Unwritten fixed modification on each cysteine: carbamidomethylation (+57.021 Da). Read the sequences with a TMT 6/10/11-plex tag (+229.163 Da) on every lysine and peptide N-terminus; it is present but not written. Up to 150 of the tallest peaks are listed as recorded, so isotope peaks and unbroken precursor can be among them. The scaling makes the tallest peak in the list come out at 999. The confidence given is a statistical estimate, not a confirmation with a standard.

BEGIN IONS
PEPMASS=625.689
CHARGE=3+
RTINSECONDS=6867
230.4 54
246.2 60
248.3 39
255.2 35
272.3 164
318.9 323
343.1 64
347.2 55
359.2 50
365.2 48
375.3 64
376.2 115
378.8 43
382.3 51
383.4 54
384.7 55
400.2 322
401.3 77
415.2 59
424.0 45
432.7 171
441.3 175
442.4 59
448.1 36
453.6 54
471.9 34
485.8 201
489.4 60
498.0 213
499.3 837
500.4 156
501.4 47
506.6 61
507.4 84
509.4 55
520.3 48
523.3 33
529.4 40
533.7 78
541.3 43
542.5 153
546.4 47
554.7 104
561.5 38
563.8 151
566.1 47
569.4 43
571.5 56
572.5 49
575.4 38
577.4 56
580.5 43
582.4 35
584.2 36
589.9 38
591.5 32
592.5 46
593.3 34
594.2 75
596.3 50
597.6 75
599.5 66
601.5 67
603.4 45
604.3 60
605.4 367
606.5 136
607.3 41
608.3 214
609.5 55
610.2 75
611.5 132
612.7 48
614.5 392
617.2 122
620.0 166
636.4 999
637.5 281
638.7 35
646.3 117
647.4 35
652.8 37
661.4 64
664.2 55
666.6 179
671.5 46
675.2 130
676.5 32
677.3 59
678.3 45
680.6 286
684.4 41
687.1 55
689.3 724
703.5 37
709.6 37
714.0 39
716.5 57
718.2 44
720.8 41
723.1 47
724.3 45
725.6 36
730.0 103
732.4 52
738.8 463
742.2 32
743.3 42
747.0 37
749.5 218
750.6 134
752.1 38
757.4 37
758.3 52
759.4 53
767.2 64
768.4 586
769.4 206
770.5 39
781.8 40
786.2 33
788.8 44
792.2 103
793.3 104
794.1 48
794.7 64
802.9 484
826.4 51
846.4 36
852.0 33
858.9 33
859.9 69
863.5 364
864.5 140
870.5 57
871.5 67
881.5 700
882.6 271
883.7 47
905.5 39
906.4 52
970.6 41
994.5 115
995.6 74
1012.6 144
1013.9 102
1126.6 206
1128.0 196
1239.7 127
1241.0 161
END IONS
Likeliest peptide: IVYYLMNIHVQPR (high)
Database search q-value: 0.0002
Peak assignments: 272.3 -> y2 | 400.2 -> y3 | 499.3 -> y4 | 636.4 -> y5 | 318.9 -> y5++ | 749.5 -> y6 | 863.5 -> y7 | 994.5 -> y8 | 605.4 -> b3 | 768.4 -> b4 | 881.5 -> b5 | 1012.6 -> b6 | 1126.6 -> b7 | 563.8 -> b7++ | 1239.7 -> b8 | 689.3 -> b9++ | 738.8 -> b10++ | 802.9 -> b11++ | 611.5 -> b8-H2O++ | 577.4 -> a3 | 498.0 -> y8++ or b6-H2O++ | 554.7 -> y9++ or b7-H2O++ | 401.3 -> y3 isotope | 500.4 -> y4 isotope | 606.5 -> b3 isotope | 637.5 -> y5 isotope | 750.6 -> y6 isotope | 769.4 -> b4 isotope | 864.5 -> y7 isotope | 882.6 -> b5 isotope | 995.6 -> y8 isotope

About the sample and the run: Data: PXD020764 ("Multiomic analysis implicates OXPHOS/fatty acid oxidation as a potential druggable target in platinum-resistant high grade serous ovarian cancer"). Source organism: Homo sapiens. The digesting enzyme was trypsin. MS/MS on Orbitrap Fusion, fragmentation by CID. The fragment scans are low resolution (about ±0.5 m/z).